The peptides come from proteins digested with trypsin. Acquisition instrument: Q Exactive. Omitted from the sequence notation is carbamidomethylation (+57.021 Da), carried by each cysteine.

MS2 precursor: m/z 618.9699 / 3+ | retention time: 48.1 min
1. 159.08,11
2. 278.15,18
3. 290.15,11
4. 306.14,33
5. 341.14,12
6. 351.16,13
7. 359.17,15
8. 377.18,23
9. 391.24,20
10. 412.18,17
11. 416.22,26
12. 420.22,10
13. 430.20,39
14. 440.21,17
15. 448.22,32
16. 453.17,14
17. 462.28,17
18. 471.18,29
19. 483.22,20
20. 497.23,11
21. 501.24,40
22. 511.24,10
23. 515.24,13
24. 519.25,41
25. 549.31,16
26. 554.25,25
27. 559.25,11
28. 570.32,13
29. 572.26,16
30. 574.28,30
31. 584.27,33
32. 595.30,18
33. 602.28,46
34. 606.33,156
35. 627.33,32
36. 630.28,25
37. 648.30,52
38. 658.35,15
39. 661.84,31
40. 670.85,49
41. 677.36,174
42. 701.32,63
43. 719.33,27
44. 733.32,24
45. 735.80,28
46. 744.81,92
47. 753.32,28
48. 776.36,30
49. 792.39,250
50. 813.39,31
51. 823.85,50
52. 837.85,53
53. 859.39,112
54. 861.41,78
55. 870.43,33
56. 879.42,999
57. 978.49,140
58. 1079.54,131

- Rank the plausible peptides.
  - SAFAAAEQTVSN(deam)AGSAIMK (99%)

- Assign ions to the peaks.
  {"y2 +MK": 278.15, "y3 +I": 391.24, "y4 +A": 462.28, "y6 +GS": 606.33, "y7 +A": 677.36, "y8 +N(deam)": 792.39, "y9 +S": 879.42, "y9++": 440.21, "y10 +V": 978.49, "y11 +T": 1079.54, "b2 +SA": 159.08, "b3 +F": 306.14, "b4 +A": 377.18, "b5 +A": 448.22, "b6 +A": 519.25, "b7 +E": 648.30, "b8 +Q": 776.36, "y9-H2O": 861.41, "y12-H2O++": 595.30, "b4-H2O": 359.17, "b5-H2O": 430.20, "b6-H2O": 501.24, "b7-H2O": 630.28, "b9-H2O": 859.39, "a5": 420.22, "AFA internal": 290.15}

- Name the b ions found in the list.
  b2, b3, b4, b5, b6, b7 and b8.